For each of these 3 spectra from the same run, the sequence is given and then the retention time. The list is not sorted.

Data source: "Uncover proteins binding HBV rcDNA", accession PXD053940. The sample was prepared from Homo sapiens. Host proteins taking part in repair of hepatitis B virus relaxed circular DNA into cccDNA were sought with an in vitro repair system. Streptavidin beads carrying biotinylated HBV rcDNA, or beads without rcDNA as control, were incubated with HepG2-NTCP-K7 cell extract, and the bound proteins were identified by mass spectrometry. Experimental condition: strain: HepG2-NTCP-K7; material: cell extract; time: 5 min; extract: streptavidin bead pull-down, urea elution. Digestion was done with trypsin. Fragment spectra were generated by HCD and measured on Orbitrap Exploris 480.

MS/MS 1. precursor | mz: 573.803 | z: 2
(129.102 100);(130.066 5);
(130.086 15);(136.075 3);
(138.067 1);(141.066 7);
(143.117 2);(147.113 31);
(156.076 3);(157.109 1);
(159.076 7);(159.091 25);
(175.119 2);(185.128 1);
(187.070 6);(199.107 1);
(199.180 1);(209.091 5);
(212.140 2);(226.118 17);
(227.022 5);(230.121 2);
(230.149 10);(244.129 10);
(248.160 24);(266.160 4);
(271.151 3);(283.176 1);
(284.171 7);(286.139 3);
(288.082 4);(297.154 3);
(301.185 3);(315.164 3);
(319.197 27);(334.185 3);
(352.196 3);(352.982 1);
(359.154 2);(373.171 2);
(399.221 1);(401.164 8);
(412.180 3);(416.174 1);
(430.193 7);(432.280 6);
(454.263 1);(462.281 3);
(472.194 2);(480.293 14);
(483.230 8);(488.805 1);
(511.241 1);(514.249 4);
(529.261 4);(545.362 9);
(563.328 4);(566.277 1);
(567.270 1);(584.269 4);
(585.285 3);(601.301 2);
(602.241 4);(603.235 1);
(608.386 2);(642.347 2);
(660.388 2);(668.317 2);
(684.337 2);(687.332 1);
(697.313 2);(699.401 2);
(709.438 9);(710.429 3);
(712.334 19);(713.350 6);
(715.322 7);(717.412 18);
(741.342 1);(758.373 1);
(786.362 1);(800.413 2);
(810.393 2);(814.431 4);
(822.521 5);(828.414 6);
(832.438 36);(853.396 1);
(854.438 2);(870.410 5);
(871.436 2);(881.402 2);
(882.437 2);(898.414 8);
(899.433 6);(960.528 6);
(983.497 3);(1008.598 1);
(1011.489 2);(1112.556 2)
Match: ADKDGDLIATK
Confidence: 99%
Fragment matches:
129.102 → y1-H2O
130.086 → y1-NH3
147.113 → y1
159.076 → a2
187.070 → b2
230.149 → y2-H2O
248.160 → y2
286.139 → int. GDL
288.082 → int. DGD
297.154 → b3-H2O
301.185 → y3-H2O
315.164 → b3
319.197 → y3
359.154 → int. DKD
399.221 → int. GDLI
401.164 → int. DGDL
412.180 → b4-H2O
416.174 → int. DKDG
430.193 → b4
432.280 → y4
545.362 → y5
602.241 → b6
660.388 → y6
687.332 → a7
697.313 → b7-H2O
699.401 → y7-H2O
715.322 → b7
717.412 → y7
800.413 → a8
810.393 → b8-H2O
814.431 → y8-H2O
828.414 → b8
832.438 → y8
960.528 → y9
Retention time: 18.0 min

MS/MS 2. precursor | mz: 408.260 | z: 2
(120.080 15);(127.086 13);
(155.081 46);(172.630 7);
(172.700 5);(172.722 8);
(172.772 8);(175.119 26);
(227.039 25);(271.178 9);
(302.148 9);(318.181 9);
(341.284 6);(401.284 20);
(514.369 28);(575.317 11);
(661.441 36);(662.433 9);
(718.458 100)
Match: PGFILLR
Confidence: 99%
Fragment matches:
120.080 → Imm-F
127.086 → a2
155.081 → b2
175.119 → y1
271.178 → y2-NH3
302.148 → b3
318.181 → int. GFI
401.284 → y3
514.369 → y4
661.441 → y5
718.458 → y6
Retention time: 48.6 min

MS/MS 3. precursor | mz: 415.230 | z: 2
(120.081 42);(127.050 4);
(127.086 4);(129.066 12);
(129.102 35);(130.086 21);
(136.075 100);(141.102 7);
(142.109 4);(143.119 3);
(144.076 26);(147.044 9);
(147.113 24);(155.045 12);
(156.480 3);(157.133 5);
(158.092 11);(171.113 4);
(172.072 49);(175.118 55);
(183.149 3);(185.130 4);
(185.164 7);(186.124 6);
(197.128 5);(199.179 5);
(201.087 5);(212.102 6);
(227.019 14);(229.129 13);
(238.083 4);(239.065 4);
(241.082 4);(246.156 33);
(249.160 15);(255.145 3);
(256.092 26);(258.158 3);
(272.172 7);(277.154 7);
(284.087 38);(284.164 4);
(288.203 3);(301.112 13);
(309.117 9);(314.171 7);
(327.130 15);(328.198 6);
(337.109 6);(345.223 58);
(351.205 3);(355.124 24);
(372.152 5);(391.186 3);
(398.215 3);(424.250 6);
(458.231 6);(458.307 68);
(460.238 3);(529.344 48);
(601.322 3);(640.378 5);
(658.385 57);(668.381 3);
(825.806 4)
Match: [Carbamyl]-QEALVAR
Confidence: 85%
Fragment matches:
143.119 → int. VA-CO
144.076 → a1
157.133 → int. AL-CO
158.092 → y1-NH3
171.113 → int. VA
172.072 → b1
175.118 → y1
185.130 → int. AL
201.087 → int. EA
229.129 → y2-NH3
246.156 → y2
284.087 → b2-NH3
301.112 → b2
314.171 → int. EAL
328.198 → y3-NH3
345.223 → y3
355.124 → b3-NH3
372.152 → b3
458.307 → y4
529.344 → y5
640.378 → y6-H2O
658.385 → y6
Retention time: 27.6 min